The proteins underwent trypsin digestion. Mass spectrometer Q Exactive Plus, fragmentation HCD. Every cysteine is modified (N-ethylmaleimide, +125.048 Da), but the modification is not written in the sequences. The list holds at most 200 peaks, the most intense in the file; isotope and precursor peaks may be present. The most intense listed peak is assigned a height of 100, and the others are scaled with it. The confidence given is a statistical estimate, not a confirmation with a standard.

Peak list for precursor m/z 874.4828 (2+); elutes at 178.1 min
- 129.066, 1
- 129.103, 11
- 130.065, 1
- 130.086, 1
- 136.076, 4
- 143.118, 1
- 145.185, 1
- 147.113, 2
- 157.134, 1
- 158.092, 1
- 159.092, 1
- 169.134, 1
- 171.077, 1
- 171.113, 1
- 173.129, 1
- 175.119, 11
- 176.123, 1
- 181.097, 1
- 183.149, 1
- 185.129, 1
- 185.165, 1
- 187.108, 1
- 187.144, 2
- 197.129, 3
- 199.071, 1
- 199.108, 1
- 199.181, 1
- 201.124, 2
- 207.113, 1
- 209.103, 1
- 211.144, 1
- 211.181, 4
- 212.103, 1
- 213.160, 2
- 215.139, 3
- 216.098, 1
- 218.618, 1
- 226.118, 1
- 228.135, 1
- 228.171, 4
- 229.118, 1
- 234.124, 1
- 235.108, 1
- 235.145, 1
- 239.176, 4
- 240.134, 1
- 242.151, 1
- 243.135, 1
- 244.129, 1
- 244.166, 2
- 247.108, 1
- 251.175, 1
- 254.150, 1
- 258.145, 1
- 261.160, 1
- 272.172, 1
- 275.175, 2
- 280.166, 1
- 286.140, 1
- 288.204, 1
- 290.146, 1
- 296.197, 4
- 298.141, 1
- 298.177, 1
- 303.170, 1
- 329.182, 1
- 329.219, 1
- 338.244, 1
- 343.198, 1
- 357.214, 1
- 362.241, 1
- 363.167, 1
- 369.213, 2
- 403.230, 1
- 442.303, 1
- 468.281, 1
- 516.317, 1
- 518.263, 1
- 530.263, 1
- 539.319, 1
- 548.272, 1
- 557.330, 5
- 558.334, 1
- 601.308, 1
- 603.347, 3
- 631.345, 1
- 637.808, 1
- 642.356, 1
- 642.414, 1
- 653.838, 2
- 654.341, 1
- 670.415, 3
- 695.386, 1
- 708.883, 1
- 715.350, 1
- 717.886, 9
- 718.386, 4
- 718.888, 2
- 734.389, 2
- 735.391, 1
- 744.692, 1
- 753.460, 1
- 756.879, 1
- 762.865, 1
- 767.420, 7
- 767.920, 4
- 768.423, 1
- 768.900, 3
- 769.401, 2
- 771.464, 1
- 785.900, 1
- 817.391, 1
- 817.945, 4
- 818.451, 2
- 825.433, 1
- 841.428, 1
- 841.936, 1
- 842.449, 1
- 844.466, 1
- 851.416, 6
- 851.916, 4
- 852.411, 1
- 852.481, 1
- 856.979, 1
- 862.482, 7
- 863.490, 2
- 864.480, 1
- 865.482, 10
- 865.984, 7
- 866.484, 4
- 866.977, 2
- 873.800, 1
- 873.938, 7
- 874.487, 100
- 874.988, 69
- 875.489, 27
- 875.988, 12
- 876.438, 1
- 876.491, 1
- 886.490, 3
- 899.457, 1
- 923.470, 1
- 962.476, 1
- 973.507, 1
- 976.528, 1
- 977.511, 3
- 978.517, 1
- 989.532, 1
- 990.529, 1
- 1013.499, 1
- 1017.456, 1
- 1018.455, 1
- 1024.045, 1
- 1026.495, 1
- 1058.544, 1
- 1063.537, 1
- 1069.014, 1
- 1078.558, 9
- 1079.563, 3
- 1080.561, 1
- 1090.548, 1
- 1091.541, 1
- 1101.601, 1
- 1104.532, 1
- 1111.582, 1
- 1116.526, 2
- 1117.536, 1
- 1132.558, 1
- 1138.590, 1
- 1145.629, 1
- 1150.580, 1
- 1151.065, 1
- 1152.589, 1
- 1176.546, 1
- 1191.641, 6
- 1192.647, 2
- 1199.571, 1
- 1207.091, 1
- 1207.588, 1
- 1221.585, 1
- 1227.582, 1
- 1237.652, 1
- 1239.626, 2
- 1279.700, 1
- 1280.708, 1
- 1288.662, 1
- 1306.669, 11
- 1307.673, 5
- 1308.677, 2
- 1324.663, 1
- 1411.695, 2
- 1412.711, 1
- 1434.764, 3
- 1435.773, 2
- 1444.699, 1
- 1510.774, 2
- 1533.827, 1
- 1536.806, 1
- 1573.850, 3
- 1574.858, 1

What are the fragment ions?
y1 at 175.119 | y2 at 290.146 | y3 at 403.230 | y4 at 516.317 | y5 at 603.347 | y6 at 734.389 | y7 at 862.482 | y8 at 977.511 | y9 at 1078.558 | y10 at 1191.641 | y11 at 1306.669 | y11^2+ at 653.838 | y12 at 1434.764 | y12^2+ at 717.886 | y13 at 1533.827 | y13^2+ at 767.420 | y14^2+ at 817.945 | b2 at 215.139 | b4 at 442.303 | b5 at 557.330 | b6 at 670.415 | b7 at 771.464 | b8 at 886.490 | b10 at 1145.629 | b14 at 1573.850 | y1-NH3 at 158.092 | y7-H2O at 844.466 | y11-H2O at 1288.662 | y12-H2O^2+ at 708.883 | b2-H2O at 197.129 | b3-H2O at 296.197 | b5-H2O at 539.319 | a2 at 187.144 | precursor-H2O^2+ at 865.482 | precursor^2+ at 874.487 | int TV-CO at 173.129 | int TV at 201.124 | int VK at 228.171 | int DI at 229.118 | int KD at 244.129 | int TVK at 329.219 | int VKD at 343.198 | int KDI at 357.214 | y1 13C at 176.123 | b5 13C at 558.334 | y11^2+ 13C at 654.341 | y12^2+ 13C at 718.386 | y12^2+ 13C2 at 718.888 | y6 13C at 735.391 | y13^2+ 13C at 767.920 | y13^2+ 13C2 at 768.423 | y14^2+ 13C at 818.451 | y7 13C at 863.490 | precursor-H2O^2+ 13C at 865.984 | precursor-H2O^2+ 13C2 at 866.484 | precursor^2+ 13C at 874.988 | precursor^2+ 13C2 at 875.489 | precursor^2+ 13C3 at 875.988 | y8 13C at 978.517 | y9 13C at 1079.563 | y9 13C2 at 1080.561 | y10 13C at 1192.647 | y11 13C at 1307.673 | y11 13C2 at 1308.677 | y12 13C at 1435.773 | b14 13C at 1574.858

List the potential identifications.
  LTVKDITDKMSLLDR | almost certain

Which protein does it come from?
Hypoxia up-regulated protein 1 (Grp170, O46067), residues 828 to 842; number of other genes with the same peptide: 1.

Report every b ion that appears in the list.
b2, b4, b5, b6, b7, b8, b10 and b14.